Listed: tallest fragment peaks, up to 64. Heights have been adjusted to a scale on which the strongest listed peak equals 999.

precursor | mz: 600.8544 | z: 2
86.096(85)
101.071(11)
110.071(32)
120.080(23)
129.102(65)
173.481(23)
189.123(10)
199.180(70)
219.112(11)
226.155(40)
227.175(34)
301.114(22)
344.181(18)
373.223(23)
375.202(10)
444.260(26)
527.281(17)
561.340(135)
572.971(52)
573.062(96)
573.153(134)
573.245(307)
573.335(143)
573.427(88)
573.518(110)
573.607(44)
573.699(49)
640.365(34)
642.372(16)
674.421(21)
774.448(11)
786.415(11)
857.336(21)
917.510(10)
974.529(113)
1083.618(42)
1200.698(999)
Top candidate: LLGDQIPKFAV (confidence 99%)
Modified residues: none | Chemical formula: C57H93N13O15 | Theoretical neutral mass: 1199.6914 Da | Explained intensity: 57% | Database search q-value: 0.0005 | Protein: Proteasome subunit beta type-6 (PSMB6, P28072) | Position in protein: 223-233 | Observed mass: 1199.694 Da | Order not fixed by the main ion series: D4-Q5, P7-F9
Ions assigned:
86.096(85) (Imm-L/I)
101.071(11) (Imm-Q)
110.071(32) (n/a)
120.080(23) (Imm-F)
129.102(65) (n/a)
173.481(23) (n/a)
189.123(10) (y2)
199.180(70) (a2)
219.112(11) (n/a)
226.155(40) (n/a)
227.175(34) (b2)
301.114(22) (internal GDQ)
344.181(18) (n/a)
373.223(23) (internal PKF)
375.202(10) (n/a)
444.260(26) (internal PKFA)
527.281(17) (b5)
561.340(135) (y5)
572.971(52) (n/a)
573.062(96) (n/a)
573.153(134) (n/a)
573.245(307) (n/a)
573.335(143) (n/a)
573.427(88) (n/a)
573.518(110) (n/a)
573.607(44) (n/a)
573.699(49) (n/a)
640.365(34) (b6)
642.372(16) (n/a)
674.421(21) (y6)
774.448(11) (n/a)
786.415(11) (n/a)
857.336(21) (n/a)
917.510(10) (y8)
974.529(113) (y9)
1083.618(42) (b10)
1200.698(999) (p)

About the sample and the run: The sample was taken from Homo sapiens. Experimental condition: run type: fraction series; strain: SK-N-MC expressing HLA-A*02:01; material: cells; health: Ewing sarcoma; treatment: untreated; extract: HLA class I peptides (bb7.2 immunoprecipitation); fraction: 9. A protease was not used on the sample before the peptides were measured. Measured on Orbitrap Fusion.